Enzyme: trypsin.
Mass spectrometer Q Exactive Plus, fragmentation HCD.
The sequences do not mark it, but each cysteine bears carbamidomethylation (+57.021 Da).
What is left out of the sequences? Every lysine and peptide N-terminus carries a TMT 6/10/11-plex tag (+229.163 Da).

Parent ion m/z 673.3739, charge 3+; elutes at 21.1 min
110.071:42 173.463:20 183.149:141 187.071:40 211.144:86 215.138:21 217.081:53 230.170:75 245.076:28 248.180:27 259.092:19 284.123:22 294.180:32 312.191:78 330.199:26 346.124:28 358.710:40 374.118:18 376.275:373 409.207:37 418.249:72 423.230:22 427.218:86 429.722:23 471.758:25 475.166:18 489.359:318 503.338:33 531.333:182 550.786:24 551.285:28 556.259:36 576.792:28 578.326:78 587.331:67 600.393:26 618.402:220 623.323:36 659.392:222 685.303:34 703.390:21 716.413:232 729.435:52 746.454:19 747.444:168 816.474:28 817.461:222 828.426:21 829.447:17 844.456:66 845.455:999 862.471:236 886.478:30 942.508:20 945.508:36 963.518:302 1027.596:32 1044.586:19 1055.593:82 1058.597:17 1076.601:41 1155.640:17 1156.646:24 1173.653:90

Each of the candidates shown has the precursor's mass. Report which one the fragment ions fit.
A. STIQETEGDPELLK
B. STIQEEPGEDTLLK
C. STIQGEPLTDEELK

Best fit: C

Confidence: firm, 99%
Annotation: 183.149 = int. PL-CO, 187.071 = int. GE, 211.144 = int. PL, 215.138 = int. TI, 217.081 = int. TD, 230.170 = intact tag, 245.076 = int. DE, 259.092 = int. EE, 284.123 = int. GEP, 294.180 = int. PLT-H2O, 312.191 = int. PLT, 346.124 = int. TDE, 374.118 = int. DEE, 376.275 = y1, 418.249 = b2, 423.230 = y5-NH3 2+, 427.218 = int. PLTD, 475.166 = int. TDEE, 489.359 = y2, 503.338 = a3, 531.333 = b3, 556.259 = int. PLTDE, 578.326 = y8-H2O 2+, 587.331 = y8 2+, 600.393 = y3-H2O, 618.402 = y3, 659.392 = b4, 685.303 = int. PLTDEE, 716.413 = b5, 729.435 = y4-H2O, 747.444 = y4, 817.461 = a6, 828.426 = b6-NH3, 844.456 = y5-H2O, 845.455 = b6, 862.471 = y5, 942.508 = b7, 945.508 = y6-H2O, 963.518 = y6, 1027.596 = a8, 1055.593 = b8, 1058.597 = y7-H2O, 1076.601 = y7, 1155.640 = y8-H2O, 1156.646 = b9, 1173.653 = y8